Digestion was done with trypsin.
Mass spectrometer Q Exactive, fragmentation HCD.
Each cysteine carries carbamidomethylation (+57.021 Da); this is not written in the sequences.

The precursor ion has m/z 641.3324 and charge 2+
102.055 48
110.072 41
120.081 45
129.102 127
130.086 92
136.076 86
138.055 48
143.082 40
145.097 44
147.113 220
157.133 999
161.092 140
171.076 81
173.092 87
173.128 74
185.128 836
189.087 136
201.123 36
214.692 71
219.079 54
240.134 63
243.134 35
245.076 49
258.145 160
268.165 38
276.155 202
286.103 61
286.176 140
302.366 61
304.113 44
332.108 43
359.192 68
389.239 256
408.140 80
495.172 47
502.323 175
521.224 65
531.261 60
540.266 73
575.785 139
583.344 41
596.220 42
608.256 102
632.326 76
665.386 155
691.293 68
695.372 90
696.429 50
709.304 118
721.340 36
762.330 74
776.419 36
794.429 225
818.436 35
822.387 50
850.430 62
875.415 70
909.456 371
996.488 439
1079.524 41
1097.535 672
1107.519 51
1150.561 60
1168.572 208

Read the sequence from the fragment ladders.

Precursor m/z = 641.3324, charge = 2+, neutral mass = 1280.650 Da.

y series, reading in from the C-terminus, initial value water plus a proton (19.018):
y1 147.113: +128.095 = K
y2 276.155: +129.042 = E
y3 389.239: +113.084 = L/I
y4 502.323: +113.084 = L/I
y5 665.386: +163.063 = Y
y6 794.429: +129.043 = E
y7 909.456: +115.027 = D
y8 996.488: +87.032 = S
y9 1097.535: +101.047 = T
y10 1168.572: +71.037 = A
Intact peptide (MH+) less the final y ion: 113.09 = L/I

b series, N-terminal end first, starting from the mass of a proton (1.007):
b2 185.128: +184.121 = perhaps A + L/I (order unknown)
b3 286.176: +101.048 = T

Calculated mass 1280.650 Da; matched peptide LATSDEYLIEK. The masses do not tell L from I, so that choice is not read from the ladders.

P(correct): 99%
Peak labels:
Imm-E: 102.055
y1-18: 129.102
y1-17: 130.086
Imm-Y: 136.076
internal AT-28: 145.097
y1: 147.113
a2: 157.133
internal TS-28: 161.092
internal TS-18: 171.076
internal AT: 173.092
b2: 185.128
internal TS: 189.087
internal IE: 243.134
internal DE: 245.076
y2-18: 258.145
b3-18: 268.165
y2: 276.155
internal TSD-18: 286.103
b3: 286.176
internal TSD: 304.113
internal SDE: 332.108
y3: 389.239
internal DEY: 408.140
internal SDEY: 495.172
y4: 502.323
internal DEYL: 521.224
y9-18^2+: 540.266
y10-18^2+: 575.785
precursor-18^2+: 632.326
y5: 665.386
b7-18: 762.330
y6-18: 776.419
y6: 794.429
b8-18: 875.415
y7: 909.456
y8: 996.488
y9-18: 1079.524
y9: 1097.535
y10-18: 1150.561
y10: 1168.572